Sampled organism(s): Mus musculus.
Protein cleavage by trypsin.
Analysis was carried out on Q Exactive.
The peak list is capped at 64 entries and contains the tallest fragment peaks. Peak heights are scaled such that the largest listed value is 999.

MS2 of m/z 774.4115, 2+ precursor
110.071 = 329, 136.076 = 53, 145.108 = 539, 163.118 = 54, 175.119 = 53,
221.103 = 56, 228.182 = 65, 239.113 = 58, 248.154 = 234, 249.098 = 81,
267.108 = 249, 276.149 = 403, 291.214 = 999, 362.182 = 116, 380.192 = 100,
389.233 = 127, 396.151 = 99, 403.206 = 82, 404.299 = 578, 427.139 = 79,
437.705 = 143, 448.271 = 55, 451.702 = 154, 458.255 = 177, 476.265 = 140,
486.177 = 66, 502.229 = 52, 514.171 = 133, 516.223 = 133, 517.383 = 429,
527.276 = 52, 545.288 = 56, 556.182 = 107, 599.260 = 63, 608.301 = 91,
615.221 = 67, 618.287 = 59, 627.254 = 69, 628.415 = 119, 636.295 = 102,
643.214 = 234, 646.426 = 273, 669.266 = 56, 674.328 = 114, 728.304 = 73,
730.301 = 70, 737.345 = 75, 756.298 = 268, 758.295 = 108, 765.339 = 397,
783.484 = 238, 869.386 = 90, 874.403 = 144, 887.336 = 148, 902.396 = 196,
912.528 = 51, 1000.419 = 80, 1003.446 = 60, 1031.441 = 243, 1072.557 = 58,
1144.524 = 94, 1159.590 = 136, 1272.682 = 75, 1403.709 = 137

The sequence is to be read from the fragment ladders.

In neutral form, the 2+ precursor at m/z 774.4115 has a mass of 1546.808 Da.

y ions read from the C-terminal end; the starting point is water plus a proton (19.018):
y1 291.214: +272.196 = K(+144.10)
y2 404.299: +113.085 = L/I
y3 517.383: +113.084 = L/I
y4 646.426: +129.043 = E
y5 783.484: +137.058 = H
y6 912.528: +129.044 = E
y7 1072.557: +160.029 = C(+57.02)
y8 1159.590: +87.033 = S
y9 1272.682: +113.092 = L/I
The last y ion falls 275.13 short of MH+, which corresponds to M with the terminal +144.10

b ions read from the N-terminal end; the starting point is a proton (1.007):
b1 276.149: +275.142 = M with the terminal +144.10
b2 389.233: +113.084 = L/I
b3 476.265: +87.032 = S
b4 636.295: +160.030 = C(+57.02)
b5 765.339: +129.044 = E
b6 902.396: +137.057 = H
b7 1031.441: +129.045 = E
b8 1144.524: +113.083 = L/I
Last b ion to MH+ minus water: 385.28 = possibly K(+144.10) + L/I

The matched peptide reads (itraq4)-MLSC(cam)EHELLK(itraq4) and has a calculated mass of 1546.809 Da. The steps do not tell L from I, so the letters chosen there are not shown by the ladders.

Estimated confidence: 0.99
Matched peaks: 291.214 = y1, 404.299 = y2, 517.383 = y3, 646.426 = y4, 783.484 = y5, 912.528 = y6, 1072.557 = y7, 1159.590 = y8, 1272.682 = y9, 276.149 = b1, 389.233 = b2, 476.265 = b3, 636.295 = b4, 765.339 = b5, 902.396 = b6, 451.702 = b6++, 1031.441 = b7, 516.223 = b7++, 1144.524 = b8, 628.415 = y4-H2O, 458.255 = b3-H2O, 618.287 = b4-H2O, 248.154 = a1, 448.271 = a3, 608.301 = a4, 737.345 = a5, 874.403 = a6, 1003.446 = a7, 239.113 = EH-CO internal, 249.098 = EH-H2O internal, 267.108 = EH internal, 362.182 = HEL-H2O internal, 380.192 = HEL internal, 396.151 = EHE internal, 427.139 = C(cam)EH internal, 514.171 = SC(cam)EH internal, 556.182 = C(cam)EHE internal, 110.071 = imm(H), 145.108 = intact tag